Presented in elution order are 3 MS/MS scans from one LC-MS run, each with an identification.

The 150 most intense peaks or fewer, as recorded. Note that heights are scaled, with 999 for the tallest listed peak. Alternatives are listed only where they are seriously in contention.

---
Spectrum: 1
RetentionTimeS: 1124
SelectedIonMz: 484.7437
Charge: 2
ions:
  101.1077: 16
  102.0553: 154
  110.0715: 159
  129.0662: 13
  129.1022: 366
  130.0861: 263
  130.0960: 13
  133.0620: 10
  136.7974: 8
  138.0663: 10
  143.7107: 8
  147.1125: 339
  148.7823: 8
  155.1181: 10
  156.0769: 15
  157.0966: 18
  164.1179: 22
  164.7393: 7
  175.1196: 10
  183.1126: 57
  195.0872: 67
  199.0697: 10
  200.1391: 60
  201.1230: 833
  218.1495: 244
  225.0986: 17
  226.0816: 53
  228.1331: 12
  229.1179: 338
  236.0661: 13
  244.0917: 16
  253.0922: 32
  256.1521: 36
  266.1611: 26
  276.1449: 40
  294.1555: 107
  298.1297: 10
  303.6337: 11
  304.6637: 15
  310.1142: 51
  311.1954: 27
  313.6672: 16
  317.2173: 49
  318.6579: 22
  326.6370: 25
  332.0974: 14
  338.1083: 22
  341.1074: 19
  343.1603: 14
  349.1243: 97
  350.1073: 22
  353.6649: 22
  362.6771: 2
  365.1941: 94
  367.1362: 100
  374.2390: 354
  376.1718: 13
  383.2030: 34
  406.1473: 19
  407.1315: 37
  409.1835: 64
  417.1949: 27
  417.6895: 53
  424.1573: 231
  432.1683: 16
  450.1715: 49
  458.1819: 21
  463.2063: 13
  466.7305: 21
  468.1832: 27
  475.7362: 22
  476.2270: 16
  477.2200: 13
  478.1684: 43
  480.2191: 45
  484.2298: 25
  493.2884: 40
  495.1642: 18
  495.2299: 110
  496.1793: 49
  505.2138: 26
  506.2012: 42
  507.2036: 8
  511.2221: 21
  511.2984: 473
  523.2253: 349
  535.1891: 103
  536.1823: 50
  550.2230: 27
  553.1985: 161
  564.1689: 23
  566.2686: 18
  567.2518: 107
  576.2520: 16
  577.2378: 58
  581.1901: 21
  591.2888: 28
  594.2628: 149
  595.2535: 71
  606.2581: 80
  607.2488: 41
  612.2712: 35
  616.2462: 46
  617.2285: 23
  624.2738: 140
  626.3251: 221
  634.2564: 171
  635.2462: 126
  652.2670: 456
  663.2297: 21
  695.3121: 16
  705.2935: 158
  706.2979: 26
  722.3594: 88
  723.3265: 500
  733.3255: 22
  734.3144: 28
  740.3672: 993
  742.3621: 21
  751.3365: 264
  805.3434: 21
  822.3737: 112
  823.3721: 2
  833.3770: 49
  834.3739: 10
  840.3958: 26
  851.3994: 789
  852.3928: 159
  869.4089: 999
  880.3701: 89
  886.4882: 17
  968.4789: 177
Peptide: VENDHGVAK (very strong)
Mods: none; Precursor mass error: +0.6 ppm; Order not shown by the fragments: none
Fragment matches: 101.1077 Imm-K; 102.0553 Imm-E; 110.0715 Imm-H; 129.1022 y1-H2O; 130.0861 y1-NH3; 147.1125 y1; 157.0966 int. GV; 195.0872 int. HG; 200.1391 y2-H2O; 201.1230 a2; 218.1495 y2; 225.0986 int. DH-CO; 226.0816 int. EN-H2O; 228.1331 int. GVA; 229.1179 b2; 244.0917 int. EN; 253.0922 int. DH; 256.1521 y5^2; 294.1555 int. HGV; 298.1297 b5^2; 304.6637 y6-H2O^2; 310.1142 int. DHG; 313.6672 y6^2; 317.2173 y3; 326.6370 b6^2; 343.1603 b3; 365.1941 int. HGVA; 367.1362 int. NDH; 374.2390 y4; 376.1718 b7^2; 409.1835 int. DHGV; 424.1573 int. NDHG; 475.7362 precursor-H2O^2; 476.2270 precursor-NH3^2; 496.1793 int. ENDH; 511.2984 y5; 577.2378 b5-H2O; 624.2738 a6; 626.3251 y6; 634.2564 b6-H2O; 635.2462 b6-NH3; 652.2670 b6; 722.3594 y7-H2O; 733.3255 b7-H2O; 734.3144 b7-NH3; 740.3672 y7; 751.3365 b7; 805.3434 b8-NH3; 822.3737 b8; 823.3721 b8 isotope; 851.3994 y8-H2O; 869.4089 y8; 968.4789 precursor

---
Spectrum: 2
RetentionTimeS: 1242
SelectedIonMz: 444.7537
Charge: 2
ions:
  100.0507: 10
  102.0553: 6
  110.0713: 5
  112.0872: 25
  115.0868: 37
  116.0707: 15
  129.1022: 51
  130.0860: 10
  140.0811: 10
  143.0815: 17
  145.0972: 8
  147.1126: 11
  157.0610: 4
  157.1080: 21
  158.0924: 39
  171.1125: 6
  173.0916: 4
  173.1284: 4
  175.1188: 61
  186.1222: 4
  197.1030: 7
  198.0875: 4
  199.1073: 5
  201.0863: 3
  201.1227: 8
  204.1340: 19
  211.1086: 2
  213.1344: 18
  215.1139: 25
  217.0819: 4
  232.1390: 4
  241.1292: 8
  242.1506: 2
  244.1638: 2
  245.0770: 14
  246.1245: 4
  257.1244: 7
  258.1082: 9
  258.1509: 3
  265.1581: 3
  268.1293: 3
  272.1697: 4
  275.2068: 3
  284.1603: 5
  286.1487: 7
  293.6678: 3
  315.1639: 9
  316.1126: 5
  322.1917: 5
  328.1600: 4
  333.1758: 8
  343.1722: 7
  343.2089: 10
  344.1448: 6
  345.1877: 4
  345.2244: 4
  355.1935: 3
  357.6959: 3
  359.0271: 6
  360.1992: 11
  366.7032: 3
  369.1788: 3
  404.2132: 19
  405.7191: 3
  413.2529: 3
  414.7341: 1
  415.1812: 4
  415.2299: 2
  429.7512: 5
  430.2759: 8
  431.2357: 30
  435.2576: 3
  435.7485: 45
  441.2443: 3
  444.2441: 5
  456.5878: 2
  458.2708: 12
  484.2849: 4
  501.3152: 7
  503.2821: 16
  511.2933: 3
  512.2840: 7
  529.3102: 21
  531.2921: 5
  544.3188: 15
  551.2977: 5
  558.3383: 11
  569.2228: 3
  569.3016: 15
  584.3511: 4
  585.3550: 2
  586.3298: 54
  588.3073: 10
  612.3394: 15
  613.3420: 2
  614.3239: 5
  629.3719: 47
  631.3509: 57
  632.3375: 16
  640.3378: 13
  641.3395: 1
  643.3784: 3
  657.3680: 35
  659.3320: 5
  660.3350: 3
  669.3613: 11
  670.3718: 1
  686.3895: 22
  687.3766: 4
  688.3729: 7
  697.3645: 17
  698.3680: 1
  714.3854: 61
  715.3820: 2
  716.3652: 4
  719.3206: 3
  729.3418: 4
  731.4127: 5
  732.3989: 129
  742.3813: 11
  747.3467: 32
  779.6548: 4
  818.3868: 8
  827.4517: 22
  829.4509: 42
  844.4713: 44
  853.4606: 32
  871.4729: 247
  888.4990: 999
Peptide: RTSLAGAGR (very strong)
Mods: none; Precursor mass error: -1.0 ppm; Order not shown by the fragments: none
Fragment matches: 112.0872 Imm-R-NH3; 157.1080 y1-H2O; 158.0924 y1-NH3; 175.1188 y1; 215.1139 y2-NH3; 232.1390 y2; 241.1292 b2-NH3; 242.1506 int. LAG; 257.1244 int. AGAG; 265.1581 b5^2; 286.1487 y3-NH3; 293.6678 b6^2; 328.1600 b3-NH3; 343.1722 y4-NH3; 345.1877 b3; 357.6959 b8^2; 360.1992 y4; 366.7032 y8^2; 430.2759 a4; 431.2357 y5; 435.7485 precursor-H2O^2; 441.2443 b4-NH3; 458.2708 b4; 501.3152 a5; 511.2933 b5-H2O; 512.2840 b5-NH3; 529.3102 b5; 544.3188 y6; 558.3383 a6; 569.3016 b6-NH3; 586.3298 b6; 614.3239 y7-NH3; 629.3719 a7; 631.3509 y7; 640.3378 b7-NH3; 641.3395 b7-NH3 isotope; 657.3680 b7; 686.3895 a8; 697.3645 b8-NH3; 698.3680 b8-NH3 isotope; 714.3854 b8; 732.3989 y8; 888.4990 precursor

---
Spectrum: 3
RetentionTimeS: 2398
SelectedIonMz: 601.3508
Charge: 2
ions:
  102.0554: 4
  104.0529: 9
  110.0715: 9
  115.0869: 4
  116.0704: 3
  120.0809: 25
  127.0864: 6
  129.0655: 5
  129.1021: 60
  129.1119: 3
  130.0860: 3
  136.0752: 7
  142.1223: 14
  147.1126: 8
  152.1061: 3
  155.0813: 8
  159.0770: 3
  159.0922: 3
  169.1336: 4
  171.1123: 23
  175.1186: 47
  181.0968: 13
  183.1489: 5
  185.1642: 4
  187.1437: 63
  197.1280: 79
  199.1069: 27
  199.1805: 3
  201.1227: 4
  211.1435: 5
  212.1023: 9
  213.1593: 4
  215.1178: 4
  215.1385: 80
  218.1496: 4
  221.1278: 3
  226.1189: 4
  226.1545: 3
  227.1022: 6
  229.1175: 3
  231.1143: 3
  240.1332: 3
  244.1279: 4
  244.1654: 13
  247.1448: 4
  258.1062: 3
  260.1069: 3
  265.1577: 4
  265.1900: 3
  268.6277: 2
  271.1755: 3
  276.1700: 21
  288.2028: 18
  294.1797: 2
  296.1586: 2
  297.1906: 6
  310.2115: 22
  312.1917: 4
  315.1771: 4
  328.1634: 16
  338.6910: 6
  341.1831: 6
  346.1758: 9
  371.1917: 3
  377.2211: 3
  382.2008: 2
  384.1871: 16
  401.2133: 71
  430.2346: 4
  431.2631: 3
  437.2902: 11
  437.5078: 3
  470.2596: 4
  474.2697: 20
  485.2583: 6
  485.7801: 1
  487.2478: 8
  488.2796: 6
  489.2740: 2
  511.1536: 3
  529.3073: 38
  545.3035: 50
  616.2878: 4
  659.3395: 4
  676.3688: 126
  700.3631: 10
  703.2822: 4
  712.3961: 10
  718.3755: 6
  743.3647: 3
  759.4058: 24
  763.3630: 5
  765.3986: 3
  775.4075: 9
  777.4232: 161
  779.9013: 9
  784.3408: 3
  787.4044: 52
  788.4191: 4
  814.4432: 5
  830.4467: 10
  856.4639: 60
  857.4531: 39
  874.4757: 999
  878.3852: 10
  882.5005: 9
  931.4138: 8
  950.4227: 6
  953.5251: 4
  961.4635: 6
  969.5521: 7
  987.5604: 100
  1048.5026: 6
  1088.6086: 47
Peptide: ITIPTFKPER (very strong)
Mods: none; Precursor mass error: +0.3 ppm; Order not shown by the fragments: P8-E9
Fragment matches: 102.0554 Imm-E; 120.0809 Imm-F; 129.1119 Imm-R; 171.1123 int. PT-CO; 175.1186 y1; 181.0968 int. PT-H2O; 183.1489 int. IP-CO; 187.1437 a2; 197.1280 b2-H2O; 199.1069 int. PT; 211.1435 int. IP; 215.1385 b2; 226.1545 int. KP; 227.1022 int. PE; 276.1700 int. FK; 294.1797 int. TIP-H2O; 310.2115 b3-H2O; 312.1917 int. TIP; 328.1634 int. PTF-H2O; 338.6910 y5^2; 346.1758 int. PTF; 384.1871 y3-NH3; 401.2133 y3; 474.2697 int. PTFK; 529.3073 y4; 700.3631 int. PTFKPE; 759.4058 y6-H2O; 777.4232 y6; 856.4639 y7-H2O; 857.4531 y7-NH3; 874.4757 y7; 969.5521 y8-H2O; 987.5604 y8; 1088.6086 y9

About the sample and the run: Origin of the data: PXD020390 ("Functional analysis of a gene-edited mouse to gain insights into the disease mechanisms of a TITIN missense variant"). The sample was sourced from Mus musculus. Sample details: material: heart. Proteolytic enzyme: trypsin. Analysis was carried out on Q Exactive.